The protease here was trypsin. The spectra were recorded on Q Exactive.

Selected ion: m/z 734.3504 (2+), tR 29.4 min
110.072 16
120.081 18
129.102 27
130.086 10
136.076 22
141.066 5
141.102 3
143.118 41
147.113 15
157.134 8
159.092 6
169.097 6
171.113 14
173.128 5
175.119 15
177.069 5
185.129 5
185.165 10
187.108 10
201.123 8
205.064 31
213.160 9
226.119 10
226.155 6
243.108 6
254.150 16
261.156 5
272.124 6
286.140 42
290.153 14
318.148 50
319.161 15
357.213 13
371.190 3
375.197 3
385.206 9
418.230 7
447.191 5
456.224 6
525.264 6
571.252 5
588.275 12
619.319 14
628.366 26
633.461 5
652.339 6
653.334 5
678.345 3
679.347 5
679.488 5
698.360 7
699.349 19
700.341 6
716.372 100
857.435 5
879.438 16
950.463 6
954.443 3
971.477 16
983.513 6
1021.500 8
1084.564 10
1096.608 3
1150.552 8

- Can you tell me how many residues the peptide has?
  13 residues.

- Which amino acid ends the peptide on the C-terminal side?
  Lysine (K).

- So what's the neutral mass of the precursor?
  (m/z − 1.00728) × 2 = 1466.686 Da.

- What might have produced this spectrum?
  M(ox)GIEAAYPPFNNK, probability 99%

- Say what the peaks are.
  {"y1": 147.113, "y2": 261.156, "y3": 375.197, "y5": 619.319, "y6": 716.372, "y7": 879.438, "y9": 1021.500, "y10": 1150.552, "b2": 205.064, "b3": 318.148, "b4": 447.191, "y1-H2O": 129.102, "y1-NH3": 130.086, "y6-NH3": 699.349, "b2-CH4SO": 141.066, "b3-CH4SO": 254.150, "b6-CH4SO": 525.264, "b6-H2O": 571.252, "a2": 177.069, "a3": 290.153, "internal GI-CO": 143.118, "internal GI": 171.113, "internal EAA": 272.124, "internal GIEA": 371.190, "internal IEAA": 385.206, "internal PPFN": 456.224, "immonium F": 120.081, "immonium Y": 136.076}

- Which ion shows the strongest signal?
  m/z 716.372 is assigned as y6, that is, the last 6 residues (PPFNNK), charge 1+.

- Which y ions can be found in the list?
  y1, y2, y3, y5, y6, y7, y9 and y10.

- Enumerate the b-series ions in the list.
  b2, b3 and b4.

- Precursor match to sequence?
  theoretical_mz=734.3505; error=-0.1 ppm.